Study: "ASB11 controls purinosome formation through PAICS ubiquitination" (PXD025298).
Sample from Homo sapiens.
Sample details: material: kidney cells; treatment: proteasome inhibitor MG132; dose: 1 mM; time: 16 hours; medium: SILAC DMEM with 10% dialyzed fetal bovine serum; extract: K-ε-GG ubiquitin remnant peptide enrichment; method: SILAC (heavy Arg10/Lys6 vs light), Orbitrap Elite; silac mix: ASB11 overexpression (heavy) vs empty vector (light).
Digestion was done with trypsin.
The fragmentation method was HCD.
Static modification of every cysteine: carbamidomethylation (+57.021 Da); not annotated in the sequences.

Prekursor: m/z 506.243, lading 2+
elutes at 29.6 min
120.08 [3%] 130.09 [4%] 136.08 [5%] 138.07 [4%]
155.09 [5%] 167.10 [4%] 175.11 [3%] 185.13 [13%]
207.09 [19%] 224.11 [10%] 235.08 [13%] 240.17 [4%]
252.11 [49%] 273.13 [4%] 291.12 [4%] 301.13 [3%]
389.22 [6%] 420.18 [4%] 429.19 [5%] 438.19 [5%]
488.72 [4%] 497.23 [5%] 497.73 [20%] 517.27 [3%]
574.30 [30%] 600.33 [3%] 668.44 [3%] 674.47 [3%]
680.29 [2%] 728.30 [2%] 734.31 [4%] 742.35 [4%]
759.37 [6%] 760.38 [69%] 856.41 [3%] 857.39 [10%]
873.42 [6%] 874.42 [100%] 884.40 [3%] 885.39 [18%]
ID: HNWGQGFR[+10.0083]
Estimated confidence: firm
Calculated mass: 1010.4710 Da
Backbone bonds with an ion: 7 of 7
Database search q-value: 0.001
Source protein: Derlin-1 (DERL1, Q9BUN8)
Location: 240-247
Organism: Homo sapiens
Observed mass: 1010.471 Da
Explained peaks:
120.08	immonium F
185.13	y1
224.11	a2
235.08	b2-NH3
252.11	b2
273.13	int. NW-CO
301.13	int. NW
389.22	y3
420.18	b3-H2O
429.19	int. WGQG
438.19	b3
497.23	p-H2O 2+
497.73	p-NH3 2+
517.27	y4
574.30	y5
680.29	b6
760.38	y6
857.39	y7-NH3
874.42	y7